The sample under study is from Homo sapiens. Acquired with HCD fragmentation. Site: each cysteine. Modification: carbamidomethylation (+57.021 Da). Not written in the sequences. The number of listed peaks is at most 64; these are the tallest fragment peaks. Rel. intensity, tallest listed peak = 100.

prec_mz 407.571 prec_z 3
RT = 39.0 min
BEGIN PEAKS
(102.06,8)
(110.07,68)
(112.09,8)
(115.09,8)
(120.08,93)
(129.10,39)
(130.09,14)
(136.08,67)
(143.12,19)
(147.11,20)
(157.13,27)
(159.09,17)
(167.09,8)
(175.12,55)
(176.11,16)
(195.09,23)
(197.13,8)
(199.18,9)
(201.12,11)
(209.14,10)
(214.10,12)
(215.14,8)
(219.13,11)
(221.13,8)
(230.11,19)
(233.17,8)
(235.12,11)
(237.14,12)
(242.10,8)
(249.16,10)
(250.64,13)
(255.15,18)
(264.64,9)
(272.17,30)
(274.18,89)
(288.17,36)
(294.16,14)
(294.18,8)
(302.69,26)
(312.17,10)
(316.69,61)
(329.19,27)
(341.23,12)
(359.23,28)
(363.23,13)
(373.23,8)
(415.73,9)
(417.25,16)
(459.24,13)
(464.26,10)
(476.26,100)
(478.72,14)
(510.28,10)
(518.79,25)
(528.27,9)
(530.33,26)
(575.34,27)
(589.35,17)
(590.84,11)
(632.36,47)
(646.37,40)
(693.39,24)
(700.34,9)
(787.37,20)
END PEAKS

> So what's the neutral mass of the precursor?
The value is 1219.691 Da, the product of (m/z − 1.00728) and 3.

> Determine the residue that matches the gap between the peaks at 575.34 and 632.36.
The difference is 57.02, which corresponds to glycine (G), residue mass 57.02.

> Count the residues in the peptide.
Residue count: 11.

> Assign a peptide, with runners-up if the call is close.
AIRPHGIFGPR (prob. 0.99)

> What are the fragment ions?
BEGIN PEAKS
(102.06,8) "?"
(110.07,68) "immonium H"
(112.09,8) "immonium R-NH3"
(115.09,8) "?"
(120.08,93) "immonium F"
(129.10,39) "?"
(130.09,14) "?"
(136.08,67) "?"
(143.12,19) "?"
(147.11,20) "?"
(157.13,27) "a2"
(159.09,17) "?"
(167.09,8) "int HG-CO"
(175.12,55) "y1"
(176.11,16) "?"
(195.09,23) "int HG"
(197.13,8) "?"
(199.18,9) "?"
(201.12,11) "?"
(209.14,10) "?"
(214.10,12) "?"
(215.14,8) "?"
(219.13,11) "?"
(221.13,8) "?"
(230.11,19) "?"
(233.17,8) "?"
(235.12,11) "int PH"
(237.14,12) "?"
(242.10,8) "?"
(249.16,10) "?"
(250.64,13) "?"
(255.15,18) "y2-NH3"
(264.64,9) "?"
(272.17,30) "y2"
(274.18,89) "?"
(288.17,36) "b5²⁺"
(294.16,14) "?"
(294.18,8) "?"
(302.69,26) "?"
(312.17,10) "y3-NH3"
(316.69,61) "b6²⁺"
(329.19,27) "y3"
(341.23,12) "b3"
(359.23,28) "?"
(363.23,13) "?"
(373.23,8) "b7²⁺"
(415.73,9) "?"
(417.25,16) "?"
(459.24,13) "y4-NH3"
(464.26,10) "?"
(476.26,100) "y4"
(478.72,14) "?"
(510.28,10) "y9-NH3²⁺"
(518.79,25) "y9²⁺"
(528.27,9) "?"
(530.33,26) "?"
(575.34,27) "b5"
(589.35,17) "y5"
(590.84,11) "?"
(632.36,47) "b6"
(646.37,40) "y6"
(693.39,24) "?"
(700.34,9) "?"
(787.37,20) "?"
END PEAKS

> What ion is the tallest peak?
The signal at m/z 476.26 is annotated y4: the last 4 residues (FGPR), charge 1+.

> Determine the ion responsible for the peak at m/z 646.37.
m/z 646.37 represents y6, namely the last 6 residues (GIFGPR), charge 1+.

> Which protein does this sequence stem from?
Sterol-4-alpha-carboxylate 3-dehydrogenase, decarboxylating (NSDHL, Q15738), residues 197 to 207.

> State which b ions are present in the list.
b3, b5, b6 and b7.